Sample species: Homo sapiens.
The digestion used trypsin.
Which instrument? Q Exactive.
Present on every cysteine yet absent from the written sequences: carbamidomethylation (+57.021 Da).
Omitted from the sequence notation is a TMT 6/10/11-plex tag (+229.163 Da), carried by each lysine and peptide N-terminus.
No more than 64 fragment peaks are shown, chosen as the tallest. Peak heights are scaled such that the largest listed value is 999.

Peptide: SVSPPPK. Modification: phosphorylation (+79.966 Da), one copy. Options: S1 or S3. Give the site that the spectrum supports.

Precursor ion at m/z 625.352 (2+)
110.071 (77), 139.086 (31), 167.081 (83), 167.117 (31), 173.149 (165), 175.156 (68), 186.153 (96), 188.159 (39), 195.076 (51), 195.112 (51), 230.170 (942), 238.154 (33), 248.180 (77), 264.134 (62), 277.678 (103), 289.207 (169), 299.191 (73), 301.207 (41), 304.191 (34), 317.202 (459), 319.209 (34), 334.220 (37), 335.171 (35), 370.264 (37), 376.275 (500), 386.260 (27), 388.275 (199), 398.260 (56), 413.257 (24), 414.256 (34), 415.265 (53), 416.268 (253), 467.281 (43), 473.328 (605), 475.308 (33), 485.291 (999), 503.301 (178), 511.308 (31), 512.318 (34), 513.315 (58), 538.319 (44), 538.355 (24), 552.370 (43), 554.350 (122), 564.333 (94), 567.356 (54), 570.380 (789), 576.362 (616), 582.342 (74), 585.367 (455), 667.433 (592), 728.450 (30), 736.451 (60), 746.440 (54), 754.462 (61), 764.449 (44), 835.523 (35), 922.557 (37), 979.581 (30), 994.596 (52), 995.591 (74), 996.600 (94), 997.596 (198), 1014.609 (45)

It sits on S3: SVS[Phospho]PPPK. The site that agrees with b1 at 317.202 and b2 at 416.268 is S3 and not S1.

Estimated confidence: very strong
Peak annotations: 376.275: y1 +K, 473.328: y2 +P, 570.380: y3 +P, 667.433: y4 +P, 334.220: y4^2, 317.202: b1 +S, 416.268: b2 +V, 552.370: y3-18, 736.451: y5-98, 835.523: y6-98, 398.260: b2-18, 485.291: b3-98, 582.342: b4-98, 289.207: a1, 388.275: a2, 576.362: precursor-98^2, 167.117: internal PP-28, 195.112: internal PP, 230.170: intact tag